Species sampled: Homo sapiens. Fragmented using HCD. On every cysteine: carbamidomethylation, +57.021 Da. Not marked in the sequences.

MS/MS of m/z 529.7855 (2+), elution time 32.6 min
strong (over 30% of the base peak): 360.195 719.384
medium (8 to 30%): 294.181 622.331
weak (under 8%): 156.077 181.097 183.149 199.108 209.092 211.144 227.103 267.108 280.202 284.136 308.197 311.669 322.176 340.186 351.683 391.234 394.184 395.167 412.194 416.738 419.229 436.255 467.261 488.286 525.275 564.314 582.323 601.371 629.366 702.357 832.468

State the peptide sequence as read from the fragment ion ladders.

The uncharged mass of the precursor at m/z 529.7855 (2+) is 1057.556 Da.

Stepping through the y ions from the C-terminus, beginning from water plus a proton (19.018):
y1 156.077: +137.059 = H
y2 284.136: +128.059 = Q
y3 412.194: +128.058 = Q
y4 525.275: +113.081 = L/I
y5 622.331: +97.056 = P
y6 719.384: +97.053 = P
y7 832.468: +113.084 = L/I
Mass difference, last y ion to MH+: 226.10 = a gap, perhaps E + P

Take a proton (1.007) as the start and read the b series from the N-terminus:
b2 227.103: +226.096 = a gap, perhaps E + P
b3 340.186: +113.083 = L/I

Result: {226.096}LPPLQQH, incomplete where a mass is shown. Any L could be I.

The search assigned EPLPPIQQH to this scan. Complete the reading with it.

The gap of 226.096 is EP, calculated 226.095.
Peptide mass: 1057.556 Da (calculated).

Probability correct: 99%
Annotation: y1 156.077 | PL-CO internal 183.149 | a2 199.108 | b2-H2O 209.092 | PL internal 211.144 | b2 227.103 | y2-NH3 267.108 | y2 284.136 | PLP internal 308.197 | y5++ 311.669 | b3-H2O 322.176 | b3 340.186 | y6-NH3++ 351.683 | y6++ 360.195 | y3-H2O 394.184 | y3-NH3 395.167 | y3 412.194 | y7++ 416.738 | b4-H2O 419.229 | PPIQ internal 436.255 | PIQQ internal 467.261 | y4 525.275 | PPIQQ internal 564.314 | y5 622.331 | b6-H2O 629.366 | y6-NH3 702.357 | y6 719.384 | y7 832.468